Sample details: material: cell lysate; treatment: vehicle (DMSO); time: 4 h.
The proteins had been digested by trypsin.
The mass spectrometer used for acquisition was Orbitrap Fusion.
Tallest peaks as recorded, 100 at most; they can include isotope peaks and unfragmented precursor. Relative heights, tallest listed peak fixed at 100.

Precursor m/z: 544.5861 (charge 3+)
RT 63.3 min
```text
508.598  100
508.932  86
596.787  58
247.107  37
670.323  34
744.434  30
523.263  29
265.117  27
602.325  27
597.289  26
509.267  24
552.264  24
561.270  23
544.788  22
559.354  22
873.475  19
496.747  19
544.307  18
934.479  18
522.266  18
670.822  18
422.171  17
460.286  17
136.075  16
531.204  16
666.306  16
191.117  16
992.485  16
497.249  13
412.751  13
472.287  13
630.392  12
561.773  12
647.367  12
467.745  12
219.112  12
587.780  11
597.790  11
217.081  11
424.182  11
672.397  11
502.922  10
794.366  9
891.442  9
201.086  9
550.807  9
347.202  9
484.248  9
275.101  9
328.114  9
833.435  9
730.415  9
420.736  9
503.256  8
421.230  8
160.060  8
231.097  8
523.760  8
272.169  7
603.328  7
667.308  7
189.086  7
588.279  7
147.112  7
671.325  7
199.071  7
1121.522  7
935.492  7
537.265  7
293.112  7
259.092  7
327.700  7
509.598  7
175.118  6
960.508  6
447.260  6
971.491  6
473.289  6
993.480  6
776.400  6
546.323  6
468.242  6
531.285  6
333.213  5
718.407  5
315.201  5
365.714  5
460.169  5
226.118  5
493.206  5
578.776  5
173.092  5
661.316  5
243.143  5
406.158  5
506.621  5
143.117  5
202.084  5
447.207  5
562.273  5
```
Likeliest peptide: EYFAETDETVNK[Carboxymethyl]K, probability 70%
Matched peaks:
mz,ion
147.112,y1 +K
333.213,y2 +K[Carboxymethyl]
447.260,y3 +N
546.323,y4 +V
647.367,y5 +T
776.400,y6 +E
891.442,y7 +D
992.485,y8 +T
496.747,y8^2
1121.522,y9 +E
561.270,y9^2
596.787,y10^2 +A
670.323,y11^2 +F
293.112,b2 +EY
315.201,y2-18
552.264,y9-18^2
587.780,y10-18^2
661.316,y11-18^2
275.101,b2-18
422.171,b3-18
493.206,b4-18
265.117,a2
136.075,immonium Y
497.249,y8^2+i
561.773,y9^2+i
562.273,y9^2+2i
588.279,y10-18^2+i
597.289,y10^2+i
597.790,y10^2+2i
670.822,y11^2+i
671.325,y11^2+2i
993.480,y8+i